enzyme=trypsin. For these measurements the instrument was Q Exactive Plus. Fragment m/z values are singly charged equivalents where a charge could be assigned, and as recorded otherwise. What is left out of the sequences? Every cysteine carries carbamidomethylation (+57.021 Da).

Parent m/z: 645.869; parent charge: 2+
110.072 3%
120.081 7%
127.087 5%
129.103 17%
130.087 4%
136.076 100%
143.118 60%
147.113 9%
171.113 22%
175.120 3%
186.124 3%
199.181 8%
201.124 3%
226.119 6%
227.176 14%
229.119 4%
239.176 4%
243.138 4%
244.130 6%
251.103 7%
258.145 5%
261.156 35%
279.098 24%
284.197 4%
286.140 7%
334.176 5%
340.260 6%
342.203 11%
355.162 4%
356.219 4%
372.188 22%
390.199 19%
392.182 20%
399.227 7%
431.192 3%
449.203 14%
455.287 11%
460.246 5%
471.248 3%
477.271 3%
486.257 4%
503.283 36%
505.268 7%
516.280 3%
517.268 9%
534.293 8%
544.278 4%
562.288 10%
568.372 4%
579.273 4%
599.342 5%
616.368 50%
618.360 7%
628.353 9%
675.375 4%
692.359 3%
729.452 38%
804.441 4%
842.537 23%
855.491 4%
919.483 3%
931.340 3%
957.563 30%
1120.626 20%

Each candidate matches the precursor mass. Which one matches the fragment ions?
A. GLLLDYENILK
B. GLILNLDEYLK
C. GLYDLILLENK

Option: C; peptide: GLYDLILLENK.

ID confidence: almost certain
Matched peaks: y1-H2O at 129.103; y1-NH3 at 130.087; immonium Y at 136.076; a2 at 143.118; y1 at 147.113; b2 at 171.113; internal LI-CO at 199.181; internal DL-CO at 201.124; internal LI at 227.176; internal DL at 229.119; y2-NH3 at 244.130; internal YD-CO at 251.103; y2 at 261.156; internal YD at 279.098; b3 at 334.176; internal LIL at 340.260; internal DLI at 342.203; internal LLE at 356.219; y3-H2O at 372.188; y3 at 390.199; internal LYD at 392.182; b4-H2O at 431.192; b4 at 449.203; internal DLIL at 455.287; y4-NH3 at 486.257; y4 at 503.283; internal LYDL at 505.268; a5 at 534.293; b5-H2O at 544.278; b5 at 562.288; y5-NH3 at 599.342; y5 at 616.368; b6 at 675.375; y6 at 729.452; y7 at 842.537; y8 at 957.563; y9 at 1120.626